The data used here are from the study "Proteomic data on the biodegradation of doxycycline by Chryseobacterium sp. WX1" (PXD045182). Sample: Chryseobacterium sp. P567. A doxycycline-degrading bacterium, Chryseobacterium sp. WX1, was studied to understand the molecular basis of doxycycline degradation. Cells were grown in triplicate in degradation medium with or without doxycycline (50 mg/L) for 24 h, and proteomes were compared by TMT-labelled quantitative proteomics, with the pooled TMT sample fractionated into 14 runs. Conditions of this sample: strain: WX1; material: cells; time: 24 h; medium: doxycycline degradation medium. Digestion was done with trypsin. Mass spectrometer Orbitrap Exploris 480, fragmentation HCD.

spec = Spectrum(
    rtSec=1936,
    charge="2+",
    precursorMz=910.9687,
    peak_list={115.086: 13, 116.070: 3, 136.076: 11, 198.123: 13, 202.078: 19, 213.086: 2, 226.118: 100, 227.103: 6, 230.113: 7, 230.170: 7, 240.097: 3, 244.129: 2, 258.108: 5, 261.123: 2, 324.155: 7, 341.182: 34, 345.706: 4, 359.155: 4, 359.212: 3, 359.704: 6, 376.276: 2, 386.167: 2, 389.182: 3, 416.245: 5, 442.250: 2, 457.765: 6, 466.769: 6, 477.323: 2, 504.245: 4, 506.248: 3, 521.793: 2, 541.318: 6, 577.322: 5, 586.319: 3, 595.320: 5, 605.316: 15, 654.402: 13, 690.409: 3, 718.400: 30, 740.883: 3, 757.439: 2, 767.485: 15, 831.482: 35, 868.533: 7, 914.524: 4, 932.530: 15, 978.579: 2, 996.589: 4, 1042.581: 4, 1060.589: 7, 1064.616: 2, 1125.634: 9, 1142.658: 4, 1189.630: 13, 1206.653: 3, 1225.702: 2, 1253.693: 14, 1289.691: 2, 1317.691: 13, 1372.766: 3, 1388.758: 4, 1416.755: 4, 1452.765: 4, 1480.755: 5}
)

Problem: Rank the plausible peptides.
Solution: [+229.1629]-EM[+15.9949]VILTQEQYPQP, confident, 99%

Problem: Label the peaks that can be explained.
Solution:
116.070 y1
136.076 imm. Y
226.118 y2-H2O
227.103 y2-NH3
230.170 cleaved tag
244.129 y2
324.155 y3-NH3
341.182 y3
359.155 internal-TQE
359.212 b1
386.167 internal-QEQ
389.182 internal-QYP
442.250 b2-CH4SO
504.245 y4
506.248 b2
541.318 b3-CH4SO
577.322 a3
605.316 b3
654.402 b4-CH4SO
690.409 a4
718.400 b4
767.485 b5-CH4SO
831.482 b5
868.533 b6-CH4SO
914.524 b6-H2O
932.530 b6
996.589 b7-CH4SO
1042.581 b7-H2O
1060.589 b7
1125.634 b8-CH4SO
1189.630 b8
1253.693 b9-CH4SO
1289.691 a9
1317.691 b9
1416.755 b10-CH4SO
1452.765 a10
1480.755 b10